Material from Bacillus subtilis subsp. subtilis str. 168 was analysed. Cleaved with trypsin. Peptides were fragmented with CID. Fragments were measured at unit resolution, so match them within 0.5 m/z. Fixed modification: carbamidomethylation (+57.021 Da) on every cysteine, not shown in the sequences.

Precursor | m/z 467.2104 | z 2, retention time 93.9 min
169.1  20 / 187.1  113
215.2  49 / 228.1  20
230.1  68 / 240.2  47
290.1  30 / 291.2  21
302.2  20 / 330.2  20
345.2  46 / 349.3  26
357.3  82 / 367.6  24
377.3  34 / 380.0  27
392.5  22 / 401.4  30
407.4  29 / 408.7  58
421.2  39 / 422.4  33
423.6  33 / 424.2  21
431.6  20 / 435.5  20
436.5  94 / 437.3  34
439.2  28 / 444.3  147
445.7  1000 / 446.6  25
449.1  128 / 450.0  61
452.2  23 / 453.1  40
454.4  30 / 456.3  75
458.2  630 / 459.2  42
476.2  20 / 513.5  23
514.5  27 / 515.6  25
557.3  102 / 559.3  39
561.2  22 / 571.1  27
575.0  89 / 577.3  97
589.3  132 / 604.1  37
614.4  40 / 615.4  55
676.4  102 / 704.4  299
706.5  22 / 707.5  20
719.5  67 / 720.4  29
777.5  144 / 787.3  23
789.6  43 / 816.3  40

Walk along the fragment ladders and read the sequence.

Precursor m/z 467.2104, charge 2+, neutral mass 932.406 Da.

y series, read from the C-terminus, beginning at water plus a proton (19.018):
y2 215.2: +196.2 = possibly P + V
y3 330.2: +115.0 = D
y5 589.3: +259.1 = possibly C(+57.02) + V, or K/Q + M
y6 704.4: +115.1 = D
Delta (MH+ - last y): 229.0 = possibly D + N, or K/Q + T

Here is the b series, read from the N-terminus and starting from a proton (1.007):
b(n) 230.1: +229.1 = possibly D + N, or K/Q + T
b(n) 345.2: +115.1 = D
b(n) 476.2: +131.0 = M
b(n) 816.3: +340.1 = a stretch of undetermined residues
What is left from the last b ion to MH+ less water: 99.1 = V

b 476.2 plus y 330.2 differs from the neutral mass plus two protons by 128.0 = K/Q
b 816.3 plus y 215.2 differs from the neutral mass plus two protons by 97.1 = P

The steps fix [gap 229.1]DM(K/Q)DPV, where a mass stands for residues that they leave open.

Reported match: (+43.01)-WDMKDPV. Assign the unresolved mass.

229.1 Da is (+43.01)-W, whose residues add up to 229.085.
Total: 932.406 Da calculated, 932.406 Da from the precursor.

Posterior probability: 0.85
Fragment matches: 215.2 y2, 330.2 y3, 589.3 y5, 704.4 y6, 230.1 b1, 345.2 b2, 476.2 b3, 816.3 b6